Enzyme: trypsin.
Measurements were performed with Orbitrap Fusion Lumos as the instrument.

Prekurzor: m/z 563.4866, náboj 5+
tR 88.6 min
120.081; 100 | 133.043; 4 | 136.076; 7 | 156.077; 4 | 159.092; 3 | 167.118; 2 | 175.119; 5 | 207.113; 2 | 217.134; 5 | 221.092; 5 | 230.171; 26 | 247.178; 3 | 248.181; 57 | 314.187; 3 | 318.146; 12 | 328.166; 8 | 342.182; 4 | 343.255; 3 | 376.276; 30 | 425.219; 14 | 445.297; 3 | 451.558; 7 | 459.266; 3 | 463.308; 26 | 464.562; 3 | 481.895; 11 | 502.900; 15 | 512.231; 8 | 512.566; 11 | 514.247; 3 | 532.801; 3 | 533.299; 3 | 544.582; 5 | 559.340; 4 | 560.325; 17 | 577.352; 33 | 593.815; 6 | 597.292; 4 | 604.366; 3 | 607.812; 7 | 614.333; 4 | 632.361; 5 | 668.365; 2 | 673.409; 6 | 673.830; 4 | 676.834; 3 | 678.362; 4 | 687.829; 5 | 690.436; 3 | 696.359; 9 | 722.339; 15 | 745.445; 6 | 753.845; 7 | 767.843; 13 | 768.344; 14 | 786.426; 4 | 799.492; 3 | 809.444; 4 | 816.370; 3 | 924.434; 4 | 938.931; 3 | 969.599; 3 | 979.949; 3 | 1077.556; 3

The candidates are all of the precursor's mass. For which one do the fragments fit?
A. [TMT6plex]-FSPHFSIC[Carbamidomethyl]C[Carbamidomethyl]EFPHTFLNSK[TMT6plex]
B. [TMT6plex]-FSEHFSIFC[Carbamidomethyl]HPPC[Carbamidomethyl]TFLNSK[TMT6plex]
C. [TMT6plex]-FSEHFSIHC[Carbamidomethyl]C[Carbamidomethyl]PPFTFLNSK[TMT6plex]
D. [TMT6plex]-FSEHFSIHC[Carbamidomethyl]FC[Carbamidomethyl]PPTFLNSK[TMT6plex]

C, peptide [TMT6plex]-FSEHFSIHC[Carbamidomethyl]C[Carbamidomethyl]PPFTFLNSK[TMT6plex]. b and y ion matches: 4 for A, 5 for B, 11 for C and 7 for D.

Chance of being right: 99%
Fragment assignments: 376.276 is y1, 463.308 is y2, 577.352 is y3, 690.436 is y4, 1077.556 is b7, 607.812 is b8++, 687.829 is b9++, 767.843 is b10++, 512.231 is b10+++, 816.370 is b11++, 544.582 is b11+++, 445.297 is y2-H2O, 559.340 is y3-H2O, 560.325 is y3-NH3, 673.409 is y4-NH3, 979.949 is b14-H2O++, 342.182 is internal PPF, 120.081 is imm. F, 133.043 is imm. C(cam), 230.171 is cleaved tag, 512.566 is b10+++ 13C, 768.344 is b10++ 13C